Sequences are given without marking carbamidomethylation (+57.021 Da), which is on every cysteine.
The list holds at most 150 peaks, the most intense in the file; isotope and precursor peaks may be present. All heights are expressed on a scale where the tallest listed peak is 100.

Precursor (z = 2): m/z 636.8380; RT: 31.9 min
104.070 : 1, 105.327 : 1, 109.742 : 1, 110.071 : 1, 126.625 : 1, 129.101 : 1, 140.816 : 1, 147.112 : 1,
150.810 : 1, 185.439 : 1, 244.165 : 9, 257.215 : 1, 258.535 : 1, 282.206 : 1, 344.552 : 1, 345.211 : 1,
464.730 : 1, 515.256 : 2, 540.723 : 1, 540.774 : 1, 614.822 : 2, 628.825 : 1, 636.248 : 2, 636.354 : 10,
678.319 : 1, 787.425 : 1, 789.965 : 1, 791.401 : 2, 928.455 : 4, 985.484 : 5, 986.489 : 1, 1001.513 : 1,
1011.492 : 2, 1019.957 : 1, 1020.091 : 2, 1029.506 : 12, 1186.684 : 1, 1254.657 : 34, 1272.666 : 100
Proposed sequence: GTFSRELHTPK
Probability: 0.90
Competing matches: none close
PTMs: none
Elemental formula: C56H89N17O17
Calculated monoisotopic mass: 1271.6622 Da
Error: -0.6 ppm
Matched intensity: 67%
Bonds covered: 5 of 10
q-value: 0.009
Protein: Protein FAM53B (FAM53B, Q14153)
Location: 20-30
Protein's organism: Homo sapiens
Neutral mass: 1271.661 Da
Order not fixed by the main ion series: G1-E6
Peak identities: 110.071 [H immonium]; 129.101 [y1-H2O]; 147.112 [y1]; 244.165 [y2]; 345.211 [y3]; 464.730 [b8++]; 515.256 [b9++]; 678.319 [b6]; 791.401 [b7]; 928.455 [b8]; 1001.513 [a9]; 1011.492 [b9-H2O]; 1029.506 [b9]; 1272.666 [prec]

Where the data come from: Sample species: Homo sapiens. Sample details: strain: Jurkat; material: cells; health: T-cell acute lymphoblastic leukemia; treatment: lysis with sodium deoxycholate; dose: 0.25% (w/v); extract: HLA class I immunoprecipitation (W6/32); fraction: pooled even fractions. The peptides under study were measured in the absence of a protease digestion step. Mass spectrometer used: Orbitrap Fusion Lumos.